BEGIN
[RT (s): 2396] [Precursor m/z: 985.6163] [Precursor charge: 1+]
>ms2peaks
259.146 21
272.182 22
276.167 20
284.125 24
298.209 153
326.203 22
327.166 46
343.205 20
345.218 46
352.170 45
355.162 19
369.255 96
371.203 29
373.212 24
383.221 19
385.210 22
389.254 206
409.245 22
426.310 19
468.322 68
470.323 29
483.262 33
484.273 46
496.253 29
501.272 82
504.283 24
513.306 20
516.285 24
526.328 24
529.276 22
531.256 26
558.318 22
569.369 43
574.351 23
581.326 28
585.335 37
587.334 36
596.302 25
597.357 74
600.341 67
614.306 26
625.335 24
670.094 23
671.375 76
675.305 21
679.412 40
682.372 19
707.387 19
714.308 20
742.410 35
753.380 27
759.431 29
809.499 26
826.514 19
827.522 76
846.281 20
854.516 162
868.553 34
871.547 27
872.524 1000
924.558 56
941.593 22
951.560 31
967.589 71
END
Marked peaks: 389.254 y3; 759.431 y7; 872.524 y8; 298.209 b3; 369.255 b4; 468.322 b5; 597.357 b6; 854.516 b8; 501.272 y4-NH3; 600.341 y5-NH3; 671.375 y6-NH3; 742.410 y7-NH3; 569.369 a6; 826.514 a8; 967.589 precursor-H2O
Candidates, best first:
1. ILAAVETRL: 99%
Mods: none
Cleavages seen: 7 of 8
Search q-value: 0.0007
Neutral mass: 984.609 Da

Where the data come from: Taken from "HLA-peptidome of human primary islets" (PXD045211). The sample under study is from Homo sapiens. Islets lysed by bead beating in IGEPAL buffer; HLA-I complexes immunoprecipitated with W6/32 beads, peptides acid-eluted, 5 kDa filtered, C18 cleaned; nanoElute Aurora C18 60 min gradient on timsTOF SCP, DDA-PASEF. Experimental condition: material: pancreatic islets; clinical group: non-diabetic donor; treatment: none (untreated); extract: HLA class I-bound peptides (W6/32 immunoprecipitation). Digestion enzyme: none used. MS/MS acquired on timsTOF SCP.